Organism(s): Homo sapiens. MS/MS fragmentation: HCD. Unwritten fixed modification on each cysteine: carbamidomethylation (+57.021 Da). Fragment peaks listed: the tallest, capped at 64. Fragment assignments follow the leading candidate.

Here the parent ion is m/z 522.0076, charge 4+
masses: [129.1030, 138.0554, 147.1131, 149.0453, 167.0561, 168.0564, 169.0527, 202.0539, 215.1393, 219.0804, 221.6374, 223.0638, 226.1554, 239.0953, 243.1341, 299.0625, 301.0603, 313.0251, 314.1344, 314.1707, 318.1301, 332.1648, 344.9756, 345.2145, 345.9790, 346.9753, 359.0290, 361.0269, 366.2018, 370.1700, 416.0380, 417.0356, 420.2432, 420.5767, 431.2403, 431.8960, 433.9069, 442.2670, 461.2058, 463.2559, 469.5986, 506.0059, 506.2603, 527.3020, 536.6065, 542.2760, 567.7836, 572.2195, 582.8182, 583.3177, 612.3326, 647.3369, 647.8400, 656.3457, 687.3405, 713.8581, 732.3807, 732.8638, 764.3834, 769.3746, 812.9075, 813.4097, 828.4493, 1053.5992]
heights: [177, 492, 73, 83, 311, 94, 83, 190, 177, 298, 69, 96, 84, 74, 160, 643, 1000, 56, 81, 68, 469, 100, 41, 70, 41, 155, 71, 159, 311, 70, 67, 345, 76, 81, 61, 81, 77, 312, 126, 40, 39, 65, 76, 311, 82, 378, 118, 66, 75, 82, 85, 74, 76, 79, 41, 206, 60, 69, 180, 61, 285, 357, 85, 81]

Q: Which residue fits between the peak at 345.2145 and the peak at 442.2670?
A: Peak-to-peak difference 97.0525; matches proline (P), residue mass 97.0528.

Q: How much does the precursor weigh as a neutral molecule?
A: Neutral mass: 2084.001 Da; formula: (m/z − 1.00728) × 4.

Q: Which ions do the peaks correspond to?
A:
ion	m/z
y1-H2O	129.1030
y1	147.1131
b2	219.0804
y4++	221.6374
int PTD	314.1344
b3	332.1648
y3	345.2145
y4	442.2670
b4	461.2058
parent-CH4SO++++	506.0059
parent-CH4SO++++ M+1	506.2603
y9++	527.3020
y14+++	542.2760
int PTDEE	572.2195
y10-H2O++	582.8182
y10-H2O++ M+1	583.3177
int PKEEK	612.3326
y11-H2O++	647.3369
y11-H2O++ M+1	647.8400
y11++	656.3457
y12++	713.8581
y13++	764.3834
y14++	812.9075
y14++ M+1	813.4097
y7	828.4493
y9	1053.5992

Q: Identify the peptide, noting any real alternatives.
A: AM[Oxidation]LEPTDEEPKEEKPPTK (confident)